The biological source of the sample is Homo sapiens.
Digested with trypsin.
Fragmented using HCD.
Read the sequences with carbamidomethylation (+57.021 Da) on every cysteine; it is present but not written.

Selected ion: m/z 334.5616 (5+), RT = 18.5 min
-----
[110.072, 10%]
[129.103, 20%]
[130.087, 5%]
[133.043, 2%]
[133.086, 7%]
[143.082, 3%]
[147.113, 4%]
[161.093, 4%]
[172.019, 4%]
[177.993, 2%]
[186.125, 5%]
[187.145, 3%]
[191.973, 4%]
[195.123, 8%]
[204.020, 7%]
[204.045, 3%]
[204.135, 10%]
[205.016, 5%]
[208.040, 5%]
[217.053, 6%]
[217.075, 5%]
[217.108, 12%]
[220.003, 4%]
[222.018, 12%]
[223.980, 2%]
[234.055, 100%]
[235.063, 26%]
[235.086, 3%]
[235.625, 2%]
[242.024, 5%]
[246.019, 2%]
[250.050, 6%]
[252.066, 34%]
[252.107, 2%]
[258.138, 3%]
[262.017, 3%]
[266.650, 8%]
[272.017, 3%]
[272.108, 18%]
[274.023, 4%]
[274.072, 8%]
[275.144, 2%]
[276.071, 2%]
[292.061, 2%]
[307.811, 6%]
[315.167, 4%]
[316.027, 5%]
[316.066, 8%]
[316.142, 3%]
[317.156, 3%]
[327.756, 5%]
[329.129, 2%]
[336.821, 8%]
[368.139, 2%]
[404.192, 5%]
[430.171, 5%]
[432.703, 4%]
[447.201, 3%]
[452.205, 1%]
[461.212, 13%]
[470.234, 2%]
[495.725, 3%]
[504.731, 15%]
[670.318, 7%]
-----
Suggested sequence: CGKTLTSGGHAEHEGK
Posterior probability: 0.99
Mods: only the fixed ones
Calculated mass: 1667.7686 Da
Precursor mass error: +1.8 ppm
Backbone bonds with an ion: 9 of 15
Neutral mass: 1667.772 Da
Stretches of unproven order: C1-T4, L5-T6, A11-E12, H13-E14
Assigned peaks:
110.072 imm. H
129.103 y1-18
130.087 y1-17
133.043 a1
147.113 y1
186.125 y2-18
204.135 y2
235.625 y4^2+
307.811 y9^3+
315.167 y3-18
329.129 b3-17
336.821 y10^3+
404.192 y7^2+
430.171 b4-17
432.703 y8^2+
447.201 b4
452.205 y9-18^2+
461.212 y9^2+
470.234 y4
495.725 y10-18^2+
504.731 y10^2+
670.318 y6